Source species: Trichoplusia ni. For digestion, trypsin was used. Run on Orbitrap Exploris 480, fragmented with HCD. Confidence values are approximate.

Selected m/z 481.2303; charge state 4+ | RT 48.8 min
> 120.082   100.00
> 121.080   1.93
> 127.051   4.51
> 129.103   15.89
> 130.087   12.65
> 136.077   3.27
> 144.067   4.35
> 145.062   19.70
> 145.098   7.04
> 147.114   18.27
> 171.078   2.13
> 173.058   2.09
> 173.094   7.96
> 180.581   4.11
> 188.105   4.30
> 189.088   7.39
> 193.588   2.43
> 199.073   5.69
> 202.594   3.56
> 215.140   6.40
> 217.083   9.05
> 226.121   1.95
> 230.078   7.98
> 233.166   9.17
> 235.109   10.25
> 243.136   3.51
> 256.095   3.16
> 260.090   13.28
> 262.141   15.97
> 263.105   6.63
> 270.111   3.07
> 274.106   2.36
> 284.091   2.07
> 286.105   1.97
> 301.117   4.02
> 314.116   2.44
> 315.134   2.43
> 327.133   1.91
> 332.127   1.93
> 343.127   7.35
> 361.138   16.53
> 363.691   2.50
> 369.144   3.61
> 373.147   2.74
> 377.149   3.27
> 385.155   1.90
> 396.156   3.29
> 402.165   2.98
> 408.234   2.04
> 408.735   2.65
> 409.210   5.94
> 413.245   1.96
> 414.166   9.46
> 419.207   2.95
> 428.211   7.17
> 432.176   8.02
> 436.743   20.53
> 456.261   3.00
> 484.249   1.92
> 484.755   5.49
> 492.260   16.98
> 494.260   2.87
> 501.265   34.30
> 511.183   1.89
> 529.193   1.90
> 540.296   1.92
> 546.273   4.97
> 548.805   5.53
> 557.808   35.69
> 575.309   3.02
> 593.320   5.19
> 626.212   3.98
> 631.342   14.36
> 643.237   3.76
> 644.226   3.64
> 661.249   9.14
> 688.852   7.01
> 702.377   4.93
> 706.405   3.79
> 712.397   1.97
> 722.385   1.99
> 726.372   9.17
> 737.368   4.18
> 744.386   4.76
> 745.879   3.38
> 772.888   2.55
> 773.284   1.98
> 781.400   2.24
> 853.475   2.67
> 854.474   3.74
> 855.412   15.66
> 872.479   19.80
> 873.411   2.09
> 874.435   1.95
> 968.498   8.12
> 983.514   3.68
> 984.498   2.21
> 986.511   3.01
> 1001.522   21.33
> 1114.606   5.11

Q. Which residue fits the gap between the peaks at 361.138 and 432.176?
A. The distance between the peaks is 71.038, which fits the residue mass of alanine (A), 71.037.

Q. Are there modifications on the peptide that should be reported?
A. None to report.

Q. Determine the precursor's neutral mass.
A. By the relation M = (m/z − 1.00728) × 4, M is 1920.892 Da.

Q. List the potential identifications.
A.
1) SGDTANDFIEGLRHFDK [0.99]

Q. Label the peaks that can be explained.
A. 120.082 (imm. F); 127.051 (b2-H2O); 129.103 (y1-H2O); 130.087 (y1-NH3); 145.062 (b2); 145.098 (internal TA-CO); 147.114 (y1); 173.058 (internal GD); 173.094 (internal TA); 189.088 (internal DT-CO); 199.073 (internal DT-H2O); 215.140 (internal IE-CO); 217.083 (internal DT); 230.078 (internal ND); 235.109 (internal DF-CO); 243.136 (internal IE); 256.095 (internal GDT-H2O); 260.090 (b3); 262.141 (y2); 263.105 (internal DF); 274.106 (internal GDT); 301.117 (internal AND); 343.127 (b4-H2O); 361.138 (b4); 377.149 (internal NDF); 402.165 (internal DTAN); 408.234 (y6²⁺); 409.210 (y3); 413.245 (internal IEGL); 414.166 (b5-H2O); 432.176 (b5); 436.743 (y7²⁺); 456.261 (internal EGLR); 492.260 (y8-H2O²⁺); 501.265 (y8²⁺); 529.193 (b6-NH3); 546.273 (y4); 548.805 (y9-H2O²⁺); 557.808 (y9²⁺); 631.342 (y10²⁺); 643.237 (b7-H2O); 644.226 (b7-NH3); 661.249 (b7); 688.852 (y11²⁺); 702.377 (y5); 737.368 (y12-NH3²⁺); 745.879 (y12²⁺); 772.888 (y13-NH3²⁺); 781.400 (y13²⁺); 854.474 (y7-H2O); 872.479 (y7); 983.514 (y8-H2O); 984.498 (y8-NH3); 1001.522 (y8); 1114.606 (y9)

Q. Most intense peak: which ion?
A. What appears at m/z 120.082 is imm. F, namely the immonium ion of phenylalanine.

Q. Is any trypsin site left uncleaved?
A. The number of missed sites is 1: after R13.

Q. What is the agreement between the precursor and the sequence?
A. The error is -2.3 ppm relative to the theoretical m/z of 481.2314.